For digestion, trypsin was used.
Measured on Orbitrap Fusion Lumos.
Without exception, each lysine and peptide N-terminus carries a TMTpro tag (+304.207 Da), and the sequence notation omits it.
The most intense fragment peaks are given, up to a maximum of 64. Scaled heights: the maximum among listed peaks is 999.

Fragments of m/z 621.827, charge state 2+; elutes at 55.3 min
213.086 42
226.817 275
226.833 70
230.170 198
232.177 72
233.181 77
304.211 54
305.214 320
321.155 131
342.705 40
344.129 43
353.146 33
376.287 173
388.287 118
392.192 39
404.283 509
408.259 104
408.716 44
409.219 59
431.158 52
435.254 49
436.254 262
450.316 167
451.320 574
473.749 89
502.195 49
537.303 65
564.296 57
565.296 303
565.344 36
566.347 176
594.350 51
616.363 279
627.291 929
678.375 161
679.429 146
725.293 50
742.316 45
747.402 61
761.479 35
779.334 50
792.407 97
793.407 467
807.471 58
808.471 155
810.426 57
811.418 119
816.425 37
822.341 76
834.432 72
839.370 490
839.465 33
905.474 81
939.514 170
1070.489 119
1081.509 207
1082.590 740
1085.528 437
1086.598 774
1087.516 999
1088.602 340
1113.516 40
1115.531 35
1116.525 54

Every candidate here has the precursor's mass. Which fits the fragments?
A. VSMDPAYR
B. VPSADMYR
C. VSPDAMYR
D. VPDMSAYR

Answer: D, VPDMSAYR. Count of matched b and y ions: 5 for A, 4 for B, 3 for C and 9 for D.

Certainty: 0.99
What each peak is:
y_5: 627.291
b_1: 404.283
y_7: 839.370
cleaved tag: 305.214
b_3: 616.363
a_1: 376.287
y_2-NH3: 321.155
b_6: 905.474
y_7-NH3: 822.341
b_5: 834.432
b_4: 747.402
y_3: 409.219
int(PDMS): 431.158
y_6-NH3: 725.293
int(PDMSA): 502.195
y_6: 742.316
int(PDM): 344.129
y_3-NH3: 392.192
b_5-H2O: 816.425